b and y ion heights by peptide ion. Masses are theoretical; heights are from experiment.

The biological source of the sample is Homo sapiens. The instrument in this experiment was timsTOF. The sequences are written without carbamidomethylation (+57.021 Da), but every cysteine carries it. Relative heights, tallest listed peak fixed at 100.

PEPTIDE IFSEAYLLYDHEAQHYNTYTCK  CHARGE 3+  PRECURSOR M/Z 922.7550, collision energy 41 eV
348.192 90 b3
543.737 75 y8(2+)
548.271 43 b5
607.767 72 y9(2+)
776.336 78 y12(2+)
833.849 59 y13(2+)
909.428 100 b15(2+)
915.381 70 y14(2+)
949.408 58 y7
1028.465 84 y16(2+)
1109.997 77 y17(2+)
1210.037 49 y19(2+)
1253.553 56 y20(2+)

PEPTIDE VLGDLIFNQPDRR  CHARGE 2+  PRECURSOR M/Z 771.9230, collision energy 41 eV
331.220 100 y2
385.208 50 b4
498.292 6 b5
543.300 36 y4
611.376 31 b6
671.358 49 y5
785.401 28 y6
872.488 60 b8
932.470 32 y7
1000.546 20 b9
1212.626 45 b11

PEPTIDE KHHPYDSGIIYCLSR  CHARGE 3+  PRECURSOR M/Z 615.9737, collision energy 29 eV
349.668 94 y5(2+)
375.235 30 y3
403.220 100 b3
461.712 78 b8(2+)
518.254 64 b9(2+)
535.266 77 y4
574.796 89 b10(2+)
698.329 65 y5
722.350 57 y12(2+)
778.363 84 b6
811.413 65 y6
859.409 75 y14(2+)
922.417 67 b8
924.497 20 y7
1035.501 64 b9
1148.585 24 b10

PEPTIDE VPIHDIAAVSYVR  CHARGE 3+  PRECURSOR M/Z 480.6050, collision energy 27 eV
274.187 53 y2
437.251 73 y3
447.271 24 b4
524.283 100 y4
562.298 12 b5
622.343 93 y11(2+)
623.351 61 y5
670.870 54 y12(2+)
675.382 46 b6
694.388 57 y6
746.420 37 b7
765.425 15 y7
817.457 18 b8
993.536 22 y9

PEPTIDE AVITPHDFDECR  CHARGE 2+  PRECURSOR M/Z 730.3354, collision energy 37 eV
385.245 100 b4
464.192 68 y3
579.219 74 y4
726.288 91 y5
841.315 10 y6
978.373 50 y7
1075.426 14 y8
1176.474 12 y9
1289.558 41 y10

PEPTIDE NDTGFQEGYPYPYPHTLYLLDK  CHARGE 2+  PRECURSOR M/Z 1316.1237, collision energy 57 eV
535.215 70 b5
764.455 28 y6
792.316 41 b7
1012.401 100 b9
1099.615 29 y9

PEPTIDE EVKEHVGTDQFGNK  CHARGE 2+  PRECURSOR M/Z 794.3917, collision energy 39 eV
465.246 91 y4
593.304 100 y5
722.383 29 b6
866.400 14 y8
965.469 32 y9
995.479 91 b9

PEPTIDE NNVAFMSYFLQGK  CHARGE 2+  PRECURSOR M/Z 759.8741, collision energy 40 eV
229.093 24 b2
328.162 51 b3
332.193 18 y3
399.199 34 b4
445.277 100 y4
546.267 27 b5
592.345 54 y5
677.308 22 b6
755.409 24 y6
842.441 29 y7
927.403 25 b8
973.481 13 y8
1120.550 13 y9
1191.587 4 y10
1290.655 27 y11

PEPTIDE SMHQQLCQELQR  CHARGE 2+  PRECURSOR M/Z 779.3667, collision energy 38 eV
303.178 63 y2
416.262 100 y3
484.197 91 b4
545.304 53 y4
673.363 48 y5
725.340 68 b6
833.393 43 y6
885.371 34 b7
946.477 43 y7
1142.472 48 b9
1202.595 62 y9
1339.654 13 y10